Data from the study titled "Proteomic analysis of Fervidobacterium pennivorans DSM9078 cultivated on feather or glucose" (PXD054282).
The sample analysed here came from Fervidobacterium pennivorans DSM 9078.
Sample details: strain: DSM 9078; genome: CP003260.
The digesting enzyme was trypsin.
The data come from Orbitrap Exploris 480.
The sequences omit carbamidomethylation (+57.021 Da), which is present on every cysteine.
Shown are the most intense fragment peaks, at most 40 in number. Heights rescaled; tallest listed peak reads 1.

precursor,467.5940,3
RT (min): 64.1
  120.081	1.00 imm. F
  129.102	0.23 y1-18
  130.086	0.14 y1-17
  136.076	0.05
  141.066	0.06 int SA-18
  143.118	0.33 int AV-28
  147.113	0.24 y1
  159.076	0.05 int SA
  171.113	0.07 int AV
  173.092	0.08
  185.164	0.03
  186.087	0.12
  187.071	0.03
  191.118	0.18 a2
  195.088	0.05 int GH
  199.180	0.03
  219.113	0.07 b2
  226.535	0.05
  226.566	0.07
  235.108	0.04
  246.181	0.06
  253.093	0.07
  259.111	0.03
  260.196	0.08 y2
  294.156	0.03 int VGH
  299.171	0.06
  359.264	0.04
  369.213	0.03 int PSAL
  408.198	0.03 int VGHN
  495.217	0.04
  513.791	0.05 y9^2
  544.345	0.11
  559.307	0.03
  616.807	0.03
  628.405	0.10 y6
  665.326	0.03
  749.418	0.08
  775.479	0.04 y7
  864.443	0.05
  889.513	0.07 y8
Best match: FAVGHNFPSALLK
Confidence: 0.99
PTMs: none; Formula: C67H101N17O16; Calculated monoisotopic mass: 1399.7612 Da; Explained intensity: 71%; Cleavages seen: 7 of 12; From protein: Uncharacterized protein (Ferpe_1542, H9UDL6); Organism: Fervidobacterium pennivorans